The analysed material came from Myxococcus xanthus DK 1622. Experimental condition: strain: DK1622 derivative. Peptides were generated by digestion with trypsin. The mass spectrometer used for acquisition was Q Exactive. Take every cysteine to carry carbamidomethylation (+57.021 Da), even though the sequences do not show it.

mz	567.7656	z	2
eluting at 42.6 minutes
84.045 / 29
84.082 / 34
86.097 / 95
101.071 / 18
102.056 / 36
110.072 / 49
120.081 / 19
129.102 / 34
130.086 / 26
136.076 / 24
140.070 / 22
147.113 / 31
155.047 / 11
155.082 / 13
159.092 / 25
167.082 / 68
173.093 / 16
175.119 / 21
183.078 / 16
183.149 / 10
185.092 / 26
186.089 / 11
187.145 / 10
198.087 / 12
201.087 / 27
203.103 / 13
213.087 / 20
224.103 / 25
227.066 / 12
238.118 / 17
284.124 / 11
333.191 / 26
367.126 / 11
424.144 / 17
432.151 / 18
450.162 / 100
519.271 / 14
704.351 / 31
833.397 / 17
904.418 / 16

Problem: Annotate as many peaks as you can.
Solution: y1 +K (147.113) | y2 +W (333.191) | y3 +W (519.271) | y5 +GQ (704.351) | y6 +E (833.397) | y1-18 (129.102) | y1-17 (130.086) | b2-18 (213.087) | b3-18 (284.124) | a1 (102.056) | a2 (203.103) | Imm-E-18 (84.045) | Imm-K-17 (84.082) | Imm-Q (101.071) | Imm-W (159.092)

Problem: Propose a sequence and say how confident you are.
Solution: ETAEGQWWK (almost certain, 99%)

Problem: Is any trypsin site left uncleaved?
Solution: Zero missed sites.

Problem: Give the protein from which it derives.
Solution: Tetratricopeptide repeat protein (MXAN_0945, Q1DDR7), residues 366 to 374.

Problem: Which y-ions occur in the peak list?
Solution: y1, y2, y3, y5 and y6.

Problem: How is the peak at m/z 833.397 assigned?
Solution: The ion at m/z 833.397 is y6, corresponding to the last 6 residues (EGQWWK), charge 1+.